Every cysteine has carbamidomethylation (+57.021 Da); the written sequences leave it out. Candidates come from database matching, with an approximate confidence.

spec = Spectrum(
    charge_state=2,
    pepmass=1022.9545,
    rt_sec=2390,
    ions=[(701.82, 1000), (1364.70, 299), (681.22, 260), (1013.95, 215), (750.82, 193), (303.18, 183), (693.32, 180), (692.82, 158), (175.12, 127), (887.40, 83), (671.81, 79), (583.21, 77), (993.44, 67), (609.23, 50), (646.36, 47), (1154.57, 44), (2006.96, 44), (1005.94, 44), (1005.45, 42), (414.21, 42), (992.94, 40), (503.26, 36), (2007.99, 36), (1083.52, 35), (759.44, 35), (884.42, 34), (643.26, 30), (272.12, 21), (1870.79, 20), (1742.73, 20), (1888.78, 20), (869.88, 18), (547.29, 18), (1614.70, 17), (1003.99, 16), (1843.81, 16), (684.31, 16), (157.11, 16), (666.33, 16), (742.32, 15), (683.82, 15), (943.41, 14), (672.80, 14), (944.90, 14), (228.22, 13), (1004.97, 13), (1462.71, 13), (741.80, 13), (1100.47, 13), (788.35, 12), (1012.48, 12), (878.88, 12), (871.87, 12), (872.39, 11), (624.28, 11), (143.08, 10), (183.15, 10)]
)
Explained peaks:
175.12  y1
303.18  y3
503.26  y5
666.33  y6
884.42  y8
1012.48  y9
1083.52  y10
1154.57  y11
1364.70  y13
887.40  y17²⁺
143.08  b2
272.12  b3
681.22  b7
1742.73  b17
1870.79  b19
157.11  y1-H2O
414.21  y4-H2O
750.82  y14-NH3²⁺
878.88  y17-NH3²⁺
943.41  y18-NH3²⁺
1013.95  prec-H2O²⁺
Putative peptide: AAEAQGDPIAAQAFYAEGAR, carrying a calcium ion in place of two protons (+37.947 Da) at an undetermined site [90%]
Source protein: Soluble lytic murein transglycosylase SdpA (sdpA, A0A0H3C7P1)
Taxon: Caulobacter vibrioides
Neutral mass: 2043.894 Da

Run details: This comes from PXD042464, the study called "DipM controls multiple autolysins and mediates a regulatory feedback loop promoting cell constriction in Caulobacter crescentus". The sample was prepared from Caulobacter vibrioides. Sample details: strain: NA1000 derivative; material: cells; extract: anti-FLAG co-immunoprecipitation after formaldehyde crosslinking. The proteins underwent trypsin digestion. Instrument used: Q Exactive Plus. Fragmentation used: HCD.